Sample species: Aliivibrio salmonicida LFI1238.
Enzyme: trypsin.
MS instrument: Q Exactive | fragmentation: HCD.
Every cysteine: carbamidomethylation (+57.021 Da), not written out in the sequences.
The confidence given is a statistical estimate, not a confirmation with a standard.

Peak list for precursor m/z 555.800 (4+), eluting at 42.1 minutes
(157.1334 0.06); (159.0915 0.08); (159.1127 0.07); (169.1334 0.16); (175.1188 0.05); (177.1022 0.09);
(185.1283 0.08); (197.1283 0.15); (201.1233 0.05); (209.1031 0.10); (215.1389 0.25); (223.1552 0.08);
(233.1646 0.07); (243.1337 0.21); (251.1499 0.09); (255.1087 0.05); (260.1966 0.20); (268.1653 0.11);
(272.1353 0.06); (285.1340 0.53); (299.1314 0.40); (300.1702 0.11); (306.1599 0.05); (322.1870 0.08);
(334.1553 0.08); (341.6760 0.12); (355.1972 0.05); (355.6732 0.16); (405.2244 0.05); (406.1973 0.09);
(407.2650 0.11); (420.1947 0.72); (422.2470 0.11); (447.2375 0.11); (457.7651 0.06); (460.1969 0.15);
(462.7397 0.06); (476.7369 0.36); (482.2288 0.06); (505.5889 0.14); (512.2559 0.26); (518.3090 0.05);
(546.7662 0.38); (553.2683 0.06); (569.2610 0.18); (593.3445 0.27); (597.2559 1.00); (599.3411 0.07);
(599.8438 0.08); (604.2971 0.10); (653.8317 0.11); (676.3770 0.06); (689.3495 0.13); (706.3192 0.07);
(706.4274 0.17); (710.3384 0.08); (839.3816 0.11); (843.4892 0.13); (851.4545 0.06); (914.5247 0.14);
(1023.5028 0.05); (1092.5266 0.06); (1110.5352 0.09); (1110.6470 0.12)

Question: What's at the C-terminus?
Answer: Lysine (K).

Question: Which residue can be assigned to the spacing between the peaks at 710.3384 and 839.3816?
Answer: Between the peaks lies a gap of 129.0432, matching glutamate (E), for which the residue mass is 129.0426.

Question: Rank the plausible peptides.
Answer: DRMGHIELASPVAHIWFLK
Match probability: 99%

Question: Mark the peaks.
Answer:
597.2559  b5+
420.1947  b7++
299.1314  b5++
546.7662  b10-H2O++
476.7369  b8++
593.3445  y4+
512.2559  b9++
215.1389  internal IE-CO
243.1337  internal IE
260.1966  y2+
569.2610  a5+
706.4274  y5+
355.6732  b6++
169.1334  internal PV-CO
460.1969  b4+
197.1283  internal PV
914.5247  y7+
505.5889  b14+++
689.3495  b13++
843.4892  y6+
1110.6470  y9+
422.2470  y6++
839.3816  b7+
447.2375  internal IWF
407.2650  y3+
268.1653  internal PVA
653.8317  b12++
300.1702  internal IW
209.1031  internal AH
604.2971  b11++
1110.5352  b10+
251.1499  internal HI
334.1553  internal WF
223.1552  internal HI-CO
185.1283  internal LA
159.0915  immonium W
599.8438  y10++ iso1
322.1870  internal AHI
710.3384  b6+
599.3411  y10++
457.7651  y7++
482.2288  internal RMGH
1092.5266  b10-H2O+
272.1353  b2+
157.1334  internal LA-CO
255.1087  b2-NH3+
518.3090  internal PVAHI
355.1972  internal ASPV
1023.5028  b9+
405.2244  internal PVAH
306.1599  internal WF-CO

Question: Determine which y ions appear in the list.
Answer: y2, y3, y4, y5, y6, y7, y9 and y10.

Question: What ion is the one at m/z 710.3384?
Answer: The ion b6+ accounts for m/z 710.3384: the first 6 residues (DRMGHI), charge 1+.